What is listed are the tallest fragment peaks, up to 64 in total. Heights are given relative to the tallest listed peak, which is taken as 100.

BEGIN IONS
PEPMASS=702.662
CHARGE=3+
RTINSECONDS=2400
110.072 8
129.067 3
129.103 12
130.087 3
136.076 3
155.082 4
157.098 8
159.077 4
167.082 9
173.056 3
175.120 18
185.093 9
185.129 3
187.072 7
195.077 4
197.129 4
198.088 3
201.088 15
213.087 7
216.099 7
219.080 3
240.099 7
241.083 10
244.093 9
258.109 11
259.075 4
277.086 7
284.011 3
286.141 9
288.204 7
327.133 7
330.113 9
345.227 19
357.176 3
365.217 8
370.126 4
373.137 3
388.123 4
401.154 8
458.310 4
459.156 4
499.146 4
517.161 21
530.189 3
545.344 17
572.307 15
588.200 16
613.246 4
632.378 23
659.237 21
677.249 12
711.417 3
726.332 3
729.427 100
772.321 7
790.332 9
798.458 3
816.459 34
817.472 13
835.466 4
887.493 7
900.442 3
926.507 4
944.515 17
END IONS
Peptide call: EEEM(+15.99)AALGDAEGASPSSLGLR
ID confidence: 0.99
Alternative assignments: n/a
Modifications: oxidation on M4
Matched intensity: 81%
Source protein: Dynein axonemal assembly factor 8 (DNAAF8, Q8IYS4)
Location: 407-427
Taxon: Homo sapiens
Observed mass: 2104.964 Da
Order taken from the database: E1-A6, G8-E11
Assignments:
- 175.120: y1
- 288.204: y2
- 345.227: y3
- 458.310: y4
- 545.344: y5
- 632.378: y6
- 729.427: y7
- 365.217: y7++
- 816.459: y8
- 887.493: y9
- 944.515: y10
- 677.249: b6
- 790.332: b7
- 711.417: y7-H2O
- 798.458: y8-H2O
- 926.507: y10-H2O
- 241.083: b2-H2O
- 370.126: b3-H2O
- 517.161: b4-H2O
- 588.200: b5-H2O
- 613.246: b6-CH4SO
- 659.237: b6-H2O
- 726.332: b7-CH4SO
- 772.321: b7-H2O
- 129.067: internal-GA
- 157.098: internal-SP-CO
- 159.077: internal-AS
- 167.082: internal-SP-H2O
- 173.056: internal-GD
- 185.093: internal-SP
- 185.129: internal-AL
- 187.072: internal-DA
- 198.088: internal-GAS-H2O
- 201.088: internal-AE
- 216.099: internal-GAS
- 219.080: internal-M(+15.99)A
- 240.099: internal-AEG-H2O
- 244.093: internal-GDA
- 258.109: internal-AEG
- 259.075: internal-EM(+15.99)-H2O
- 277.086: internal-EM(+15.99)
- 286.141: internal-LGD
- 357.176: internal-ALGD
- 373.137: internal-GDAE

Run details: The sample comes from Homo sapiens. Fragmentation technique: HCD.